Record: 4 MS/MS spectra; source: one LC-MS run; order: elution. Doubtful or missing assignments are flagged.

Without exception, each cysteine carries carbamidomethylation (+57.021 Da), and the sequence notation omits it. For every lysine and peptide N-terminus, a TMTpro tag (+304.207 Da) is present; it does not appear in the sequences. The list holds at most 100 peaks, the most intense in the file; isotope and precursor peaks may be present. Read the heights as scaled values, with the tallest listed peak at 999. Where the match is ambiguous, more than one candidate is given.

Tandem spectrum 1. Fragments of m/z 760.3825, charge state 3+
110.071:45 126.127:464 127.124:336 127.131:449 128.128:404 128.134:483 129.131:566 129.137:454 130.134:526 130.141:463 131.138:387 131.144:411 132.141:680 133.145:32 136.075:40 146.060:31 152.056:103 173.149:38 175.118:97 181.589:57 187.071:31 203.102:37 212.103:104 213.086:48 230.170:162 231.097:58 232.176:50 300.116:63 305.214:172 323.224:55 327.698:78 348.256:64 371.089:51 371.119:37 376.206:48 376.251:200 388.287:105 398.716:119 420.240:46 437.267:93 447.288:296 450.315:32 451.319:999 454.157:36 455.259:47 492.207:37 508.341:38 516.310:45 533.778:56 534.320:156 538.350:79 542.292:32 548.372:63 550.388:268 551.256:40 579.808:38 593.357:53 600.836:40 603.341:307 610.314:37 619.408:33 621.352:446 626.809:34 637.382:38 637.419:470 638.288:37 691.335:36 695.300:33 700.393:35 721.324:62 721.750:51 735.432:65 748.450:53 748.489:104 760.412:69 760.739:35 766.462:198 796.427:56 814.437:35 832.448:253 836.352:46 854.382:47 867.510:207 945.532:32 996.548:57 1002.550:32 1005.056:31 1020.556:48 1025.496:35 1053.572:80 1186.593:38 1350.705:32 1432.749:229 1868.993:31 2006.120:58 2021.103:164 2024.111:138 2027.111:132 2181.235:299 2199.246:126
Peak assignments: 126.127 is tag reporter, 127.124 is tag reporter, 127.131 is tag reporter, 128.128 is tag reporter, 128.134 is tag reporter, 129.131 is tag reporter, 129.137 is tag reporter, 130.134 is tag reporter, 130.141 is tag reporter, 131.138 is tag reporter, 131.144 is tag reporter, 132.141 is tag reporter, 133.145 is tag reporter, 187.071 is int. GE, 203.102 is int. ET-CO, 212.103 is int. PN, 213.086 is int. ET-H2O, 231.097 is int. ET, 305.214 is whole tag, 348.256 is a1, 376.251 is b1, 447.288 is b2, 451.319 is y1, 516.310 is b3-H2O, 534.320 is b3, 550.388 is y2, 593.357 is a4, 603.341 is b4-H2O, 619.408 is y3-H2O, 621.352 is b4, 637.419 is y3, 700.393 is b5-H2O, 748.450 is y4-H2O, 766.462 is y4, 814.437 is b6-H2O, 832.448 is b6, 867.510 is y5, 945.532 is b7, 996.548 is y6, 1053.572 is y7
Matches:
#1 AASSPNLS[Phospho]NGETESVK	99%
Modifications: phosphorylation on S8
Cleavages seen: 13 of 15
Order not fixed by the main ion series: P5-N6, S8-N9

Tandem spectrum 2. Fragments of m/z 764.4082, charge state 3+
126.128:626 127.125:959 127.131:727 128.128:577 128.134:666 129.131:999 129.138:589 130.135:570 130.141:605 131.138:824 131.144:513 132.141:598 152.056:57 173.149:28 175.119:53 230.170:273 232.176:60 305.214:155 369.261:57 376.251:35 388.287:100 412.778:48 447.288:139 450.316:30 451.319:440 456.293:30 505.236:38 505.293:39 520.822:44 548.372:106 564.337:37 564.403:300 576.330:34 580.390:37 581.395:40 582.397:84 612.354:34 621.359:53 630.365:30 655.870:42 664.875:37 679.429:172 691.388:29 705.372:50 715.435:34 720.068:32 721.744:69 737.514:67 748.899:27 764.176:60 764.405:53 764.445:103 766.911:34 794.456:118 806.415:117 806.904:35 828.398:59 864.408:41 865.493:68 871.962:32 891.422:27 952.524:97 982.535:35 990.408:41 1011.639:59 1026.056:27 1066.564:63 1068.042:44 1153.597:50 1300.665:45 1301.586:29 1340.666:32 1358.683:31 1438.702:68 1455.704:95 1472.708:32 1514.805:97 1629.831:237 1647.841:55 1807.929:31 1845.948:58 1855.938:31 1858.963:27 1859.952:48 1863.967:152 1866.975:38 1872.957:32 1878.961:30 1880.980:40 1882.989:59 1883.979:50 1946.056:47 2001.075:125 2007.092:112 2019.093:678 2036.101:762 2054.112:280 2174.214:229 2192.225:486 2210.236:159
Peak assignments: 126.128 is tag reporter, 127.125 is tag reporter, 127.131 is tag reporter, 128.128 is tag reporter, 128.134 is tag reporter, 129.131 is tag reporter, 129.138 is tag reporter, 130.135 is tag reporter, 130.141 is tag reporter, 131.138 is tag reporter, 131.144 is tag reporter, 132.141 is tag reporter, 305.214 is whole tag, 369.261 is b1++, 412.778 is b2++, 447.288 is b3-H3PO4++, 451.319 is y1, 520.822 is b4-H3PO4++, 564.337 is b5-H3PO4++, 564.403 is y2, 621.359 is b6-H3PO4++, 664.875 is b7-H3PO4++, 679.429 is y3, 737.514 is b1, 764.405 is precursor+++, 794.456 is y4, 864.408 is b10++, 865.493 is y5, 871.962 is b11-H3PO4++, 952.524 is y6, 1066.564 is y7, 1153.597 is y8, 1300.665 is y9, 1514.805 is b9-H3PO4, 1629.831 is b10-H3PO4
Matches:
#1 KSS[Phospho]FSNSADDIK	98%
Modifications: phosphorylation on S3
Cleavages seen: 11 of 11
Protein match: Chromobox protein homolog 5 (Cbx5, Q61686)
Order not fixed by the main ion series: none

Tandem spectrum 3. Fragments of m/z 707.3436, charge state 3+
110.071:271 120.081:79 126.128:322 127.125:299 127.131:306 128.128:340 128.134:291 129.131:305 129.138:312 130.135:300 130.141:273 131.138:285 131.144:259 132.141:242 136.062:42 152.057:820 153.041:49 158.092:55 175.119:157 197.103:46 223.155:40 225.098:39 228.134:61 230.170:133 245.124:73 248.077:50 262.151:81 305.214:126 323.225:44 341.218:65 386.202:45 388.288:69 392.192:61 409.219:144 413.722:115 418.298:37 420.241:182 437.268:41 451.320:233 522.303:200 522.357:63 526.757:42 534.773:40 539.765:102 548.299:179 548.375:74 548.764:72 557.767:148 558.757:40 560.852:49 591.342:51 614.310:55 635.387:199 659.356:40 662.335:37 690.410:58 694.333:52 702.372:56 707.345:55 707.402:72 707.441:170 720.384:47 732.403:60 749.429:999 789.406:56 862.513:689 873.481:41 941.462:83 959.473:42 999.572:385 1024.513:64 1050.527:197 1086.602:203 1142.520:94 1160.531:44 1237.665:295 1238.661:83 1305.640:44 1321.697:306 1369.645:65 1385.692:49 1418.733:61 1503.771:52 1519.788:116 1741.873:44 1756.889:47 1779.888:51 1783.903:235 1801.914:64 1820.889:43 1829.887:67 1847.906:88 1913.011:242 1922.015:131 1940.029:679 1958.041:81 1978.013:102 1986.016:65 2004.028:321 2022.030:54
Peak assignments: 110.071 is imm. H, 120.081 is imm. F, 126.128 is tag reporter, 127.125 is tag reporter, 127.131 is tag reporter, 128.128 is tag reporter, 128.134 is tag reporter, 129.131 is tag reporter, 129.138 is tag reporter, 130.135 is tag reporter, 130.141 is tag reporter, 131.138 is tag reporter, 131.144 is tag reporter, 132.141 is tag reporter, 158.092 is y1-NH3, 175.119 is y1, 245.124 is y2-NH3, 262.151 is y2, 305.214 is whole tag, 341.218 is int. INL, 392.192 is y3-NH3, 409.219 is y3, 420.241 is b1, 522.303 is y4, 548.299 is b2, 591.342 is a3, 635.387 is y5, 694.333 is b10-H3PO4++, 702.372 is b4-H2O, 707.345 is precursor+++, 720.384 is b4, 732.403 is y6-NH3, 749.429 is y6, 789.406 is b5-H3PO4, 862.513 is y7, 999.572 is y8, 1086.602 is y9, 1160.531 is b8-H3PO4
Matches:
#1 DQATS[Phospho]M[Oxidation]SHINLLFSR	90%
#2 DQAT[Phospho]SM[Oxidation]SHINLLFSR	5%
Modifications: phosphorylation on S5 and oxidation on M6
Cleavages seen: 12 of 14
Protein match: Family with sequence similarity 171, member A1 (Fam171a1, A2ATK9)
Order not fixed by the main ion series: A3-T4, S5-M6

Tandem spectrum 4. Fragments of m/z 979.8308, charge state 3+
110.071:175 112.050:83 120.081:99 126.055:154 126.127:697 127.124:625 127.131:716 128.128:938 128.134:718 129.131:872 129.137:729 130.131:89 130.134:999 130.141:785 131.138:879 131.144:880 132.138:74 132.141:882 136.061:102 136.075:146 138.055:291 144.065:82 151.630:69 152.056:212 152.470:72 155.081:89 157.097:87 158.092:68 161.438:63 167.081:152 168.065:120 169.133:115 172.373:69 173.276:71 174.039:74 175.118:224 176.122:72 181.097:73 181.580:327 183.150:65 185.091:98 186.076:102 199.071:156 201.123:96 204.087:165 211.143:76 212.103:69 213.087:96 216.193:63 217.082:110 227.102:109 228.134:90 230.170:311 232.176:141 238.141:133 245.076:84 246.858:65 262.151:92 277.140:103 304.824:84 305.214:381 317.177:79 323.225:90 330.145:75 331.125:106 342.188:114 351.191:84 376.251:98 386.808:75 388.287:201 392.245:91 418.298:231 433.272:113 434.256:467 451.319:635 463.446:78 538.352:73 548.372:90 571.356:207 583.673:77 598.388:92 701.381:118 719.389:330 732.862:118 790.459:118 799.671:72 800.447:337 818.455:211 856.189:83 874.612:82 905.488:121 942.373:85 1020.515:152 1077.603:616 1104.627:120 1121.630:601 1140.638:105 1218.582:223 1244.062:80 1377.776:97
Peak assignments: 126.127 is tag reporter, 127.124 is tag reporter, 127.131 is tag reporter, 128.128 is tag reporter, 128.134 is tag reporter, 129.131 is tag reporter, 129.137 is tag reporter, 130.131 is tag reporter, 130.134 is tag reporter, 130.141 is tag reporter, 131.138 is tag reporter, 131.144 is tag reporter, 132.138 is tag reporter, 132.141 is tag reporter, 158.092 is y1-NH3, 175.118 is y1, 176.122 is y1 iso1, 262.151 is y2, 305.214 is whole tag, 331.125 is int. SEN, 434.256 is b1, 571.356 is y5, 701.381 is b4-H2O, 719.389 is b4, 790.459 is a5, 800.447 is b5-H2O, 818.455 is b5, 905.488 is b6, 1020.515 is b7, 1121.630 is y11-H3PO4, 1218.582 is b9-H2O
Matches:
#1 EPTSVSDSENIAAIPSPVTS[Phospho]PVLSR	50%
#2 EPTSVSDSENIAAIPS[Phospho]PVTSPVLSR	25%
#3 EPTSVSDSENIAAIPSPVT[Phospho]SPVLSR	5%
#4 another sequence or form	20%
Protein match: Phospholipase DDHD1 (Ddhd1, Q80YA3)

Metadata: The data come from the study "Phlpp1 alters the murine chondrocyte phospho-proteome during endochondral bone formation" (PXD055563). Sample: Mus musculus. Recorded for this sample: material: chondrocytes; extract: phosphopeptide enriched (Fe-NTA); fraction: 02. Cleavage enzyme: trypsin. MS instrument: Orbitrap Fusion Lumos.